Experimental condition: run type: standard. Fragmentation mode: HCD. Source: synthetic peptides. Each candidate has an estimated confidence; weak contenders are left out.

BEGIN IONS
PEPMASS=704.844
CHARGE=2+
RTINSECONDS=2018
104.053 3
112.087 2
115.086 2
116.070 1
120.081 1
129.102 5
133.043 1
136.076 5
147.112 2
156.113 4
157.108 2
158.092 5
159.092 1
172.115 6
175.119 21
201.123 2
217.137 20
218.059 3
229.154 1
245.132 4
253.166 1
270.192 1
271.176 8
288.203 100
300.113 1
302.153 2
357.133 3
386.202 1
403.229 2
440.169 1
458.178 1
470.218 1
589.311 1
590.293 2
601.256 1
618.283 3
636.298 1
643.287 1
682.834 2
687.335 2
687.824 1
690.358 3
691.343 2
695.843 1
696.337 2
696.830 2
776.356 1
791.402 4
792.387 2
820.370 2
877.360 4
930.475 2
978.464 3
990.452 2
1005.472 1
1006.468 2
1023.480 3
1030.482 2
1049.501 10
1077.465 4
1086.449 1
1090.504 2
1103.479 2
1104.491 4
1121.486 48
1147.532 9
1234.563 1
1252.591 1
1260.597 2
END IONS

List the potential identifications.
MLGC(+57.02)RTTWDLR - 0.99

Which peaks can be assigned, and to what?
175.119 -> y1, 288.203 -> y2, 403.229 -> y3, 589.311 -> y4, 690.358 -> y5, 791.402 -> y6, 245.132 -> b2, 302.153 -> b3, 618.283 -> b5, 820.370 -> b7, 1006.468 -> b8, 1121.486 -> b9, 1234.563 -> b10, 157.108 -> y1-18, 158.092 -> y1-17, 270.192 -> y2-18, 271.176 -> y2-17, 386.202 -> y3-17, 930.475 -> y7-17, 1090.504 -> y8-17, 1147.532 -> y9-17, 1260.597 -> y10-17, 601.256 -> b5-17, 1103.479 -> b9-18, 217.137 -> a2, 590.293 -> a5, 792.387 -> a7, 978.464 -> a8, 695.843 -> precursor-18^2+, 696.337 -> precursor-17^2+, 218.059 -> int GC(+57.02), 104.053 -> Imm-M, 112.087 -> Imm-R-17, 133.043 -> Imm-C(cam), 159.092 -> Imm-W

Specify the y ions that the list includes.
y1, y2, y3, y4, y5 and y6.

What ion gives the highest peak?
It is y2 at m/z 288.203: the last 2 residues (LR), charge 1+.

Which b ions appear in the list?
b2, b3, b5, b7, b8, b9 and b10.

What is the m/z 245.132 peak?
mz=245.132; ion=b2; description=the first 2 residues (ML), charge 1+